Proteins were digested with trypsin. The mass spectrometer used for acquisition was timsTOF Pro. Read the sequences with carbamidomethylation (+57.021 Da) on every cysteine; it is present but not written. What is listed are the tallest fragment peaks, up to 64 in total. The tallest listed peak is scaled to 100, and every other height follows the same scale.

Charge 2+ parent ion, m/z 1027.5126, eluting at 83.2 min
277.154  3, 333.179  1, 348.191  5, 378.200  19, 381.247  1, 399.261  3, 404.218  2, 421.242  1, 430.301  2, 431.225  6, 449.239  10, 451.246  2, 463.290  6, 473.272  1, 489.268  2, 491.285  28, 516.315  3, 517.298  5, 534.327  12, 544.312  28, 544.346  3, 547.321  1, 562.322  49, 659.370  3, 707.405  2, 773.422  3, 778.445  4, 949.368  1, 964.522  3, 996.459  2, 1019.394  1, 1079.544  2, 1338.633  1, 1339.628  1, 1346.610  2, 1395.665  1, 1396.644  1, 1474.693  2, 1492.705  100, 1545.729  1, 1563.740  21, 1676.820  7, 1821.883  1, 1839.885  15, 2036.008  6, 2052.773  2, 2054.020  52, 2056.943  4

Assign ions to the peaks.
- y4, 430.301
- y5 +N, 544.346
- y6 +Y, 707.405
- y7 +A, 778.445
- y8 +W, 964.522
- y9 +D, 1079.544
- y12 +GSD, 1338.633
- y13 +G, 1395.665
- y14 +P, 1492.705
- y15 +A, 1563.740
- y16 +L, 1676.820
- y17 +Y, 1839.885
- b3 +TIY, 378.200
- b4 +L, 491.285
- b5 +A, 562.322
- b6 +P, 659.370
- b8 +GG, 773.422
- y14-H2O, 1474.693
- y15-H2O, 1545.729
- y17-H2O, 1821.883
- b4-H2O, 473.272
- b5-H2O, 544.312
- a4, 463.290
- a5, 534.327
- precursor, 2054.020
- internal IY, 277.154
- internal YLA, 348.191
- y12 13C, 1339.628

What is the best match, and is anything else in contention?
TIYLAPGGSDDWAYNLGIK (prob. 0.99)

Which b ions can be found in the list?
b3, b4, b5, b6 and b8.